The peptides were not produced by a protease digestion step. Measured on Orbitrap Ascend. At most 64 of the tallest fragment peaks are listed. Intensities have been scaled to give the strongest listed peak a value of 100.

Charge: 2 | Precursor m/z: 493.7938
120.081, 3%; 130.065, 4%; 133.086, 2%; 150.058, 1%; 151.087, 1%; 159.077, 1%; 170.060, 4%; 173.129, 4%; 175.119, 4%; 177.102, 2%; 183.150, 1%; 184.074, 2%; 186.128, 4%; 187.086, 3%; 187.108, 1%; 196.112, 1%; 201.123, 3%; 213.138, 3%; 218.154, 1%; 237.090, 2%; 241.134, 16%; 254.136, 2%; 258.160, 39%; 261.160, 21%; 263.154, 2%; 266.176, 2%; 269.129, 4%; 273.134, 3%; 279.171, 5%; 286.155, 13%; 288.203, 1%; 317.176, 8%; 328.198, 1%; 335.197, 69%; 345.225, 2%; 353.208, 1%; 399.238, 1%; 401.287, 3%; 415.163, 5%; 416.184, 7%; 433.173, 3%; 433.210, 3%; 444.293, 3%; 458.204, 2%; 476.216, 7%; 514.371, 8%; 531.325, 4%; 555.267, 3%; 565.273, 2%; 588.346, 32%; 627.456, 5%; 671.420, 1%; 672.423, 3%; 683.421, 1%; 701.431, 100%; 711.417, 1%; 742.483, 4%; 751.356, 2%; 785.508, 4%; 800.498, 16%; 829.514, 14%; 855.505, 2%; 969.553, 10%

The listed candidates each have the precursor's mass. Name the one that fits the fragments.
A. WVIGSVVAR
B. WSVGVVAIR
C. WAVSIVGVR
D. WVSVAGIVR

Answer: A, WVIGSVVAR. Tally of matched b and y ions: 9 for A, 3 for B, 2 for C and 5 for D.

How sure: near certain
Peak labels: y1 at 175.119 | y3 at 345.225 | y4 at 444.293 | y5 at 531.325 | y6 at 588.346 | y7 at 701.431 | y8 at 800.498 | b2 at 286.155 | b3 at 399.238 | y3-NH3 at 328.198 | y7-H2O at 683.421 | a2 at 258.160 | internal SV at 187.108